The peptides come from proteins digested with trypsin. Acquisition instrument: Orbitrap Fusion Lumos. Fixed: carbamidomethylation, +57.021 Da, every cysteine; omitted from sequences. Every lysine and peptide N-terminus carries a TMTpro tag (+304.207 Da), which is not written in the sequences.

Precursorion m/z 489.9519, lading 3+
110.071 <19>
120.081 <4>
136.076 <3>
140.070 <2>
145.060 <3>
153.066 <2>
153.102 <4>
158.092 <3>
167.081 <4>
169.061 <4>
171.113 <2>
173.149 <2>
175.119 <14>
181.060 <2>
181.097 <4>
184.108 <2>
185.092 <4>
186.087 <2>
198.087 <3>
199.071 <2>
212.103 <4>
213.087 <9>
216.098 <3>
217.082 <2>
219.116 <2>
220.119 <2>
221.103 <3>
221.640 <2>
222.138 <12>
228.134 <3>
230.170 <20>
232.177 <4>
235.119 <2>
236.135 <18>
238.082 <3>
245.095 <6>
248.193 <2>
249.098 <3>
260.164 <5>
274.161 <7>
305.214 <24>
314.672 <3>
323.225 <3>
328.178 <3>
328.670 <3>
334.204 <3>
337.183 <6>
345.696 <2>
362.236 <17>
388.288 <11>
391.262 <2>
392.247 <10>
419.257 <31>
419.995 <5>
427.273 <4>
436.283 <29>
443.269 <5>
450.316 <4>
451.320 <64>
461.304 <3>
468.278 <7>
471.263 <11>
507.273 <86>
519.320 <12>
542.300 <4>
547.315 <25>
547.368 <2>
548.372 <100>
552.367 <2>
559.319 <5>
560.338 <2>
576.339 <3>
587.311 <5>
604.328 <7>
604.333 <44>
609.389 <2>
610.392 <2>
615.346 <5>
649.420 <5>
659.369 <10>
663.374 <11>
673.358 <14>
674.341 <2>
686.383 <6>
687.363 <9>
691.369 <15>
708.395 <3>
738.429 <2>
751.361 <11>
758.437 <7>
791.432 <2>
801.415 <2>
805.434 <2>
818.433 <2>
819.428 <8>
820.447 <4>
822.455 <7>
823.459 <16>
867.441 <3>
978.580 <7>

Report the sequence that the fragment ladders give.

The 3+ precursor at m/z 489.9519 corresponds to a neutral mass of 1466.834 Da.

y ions, from the C-terminus, starting at water plus a proton (19.018):
y1 451.320: +432.302 = K(+304.21)
y2 548.372: +97.052 = P
y3 649.420: +101.048 = T
From the final y ion to the whole peptide (MH+): 818.42 = residues not identified by this step

b-ion ladder, read starting at the N-terminus, from a single proton (1.007):
b1 362.236: +361.229 = G with the terminal +304.21
b2 419.257: +57.021 = G
b3 547.315: +128.058 = Q
b4 604.333: +57.018 = G
b5 691.369: +87.036 = S
b6 819.428: +128.059 = Q
Last b ion to MH+ minus water: 630.40 = residues not identified by this step

The matching sequence is GGQGSQTPK, which has a calculated mass of 1466.834 Da.

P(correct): 99%
Fragment assignments: cleaved tag = 305.214; b1 = 362.236; a2 = 391.262; b2 = 419.257; y1 = 451.320; a3 = 519.320; b3 = 547.315; y2 = 548.372; a4 = 576.339; b4-NH3 = 587.311; b4 = 604.333; y3 = 649.420; a5 = 663.374; b5-H2O = 673.358; b5-NH3 = 674.341; b5 = 691.369; a6 = 791.432; b6-H2O = 801.415; b6 = 819.428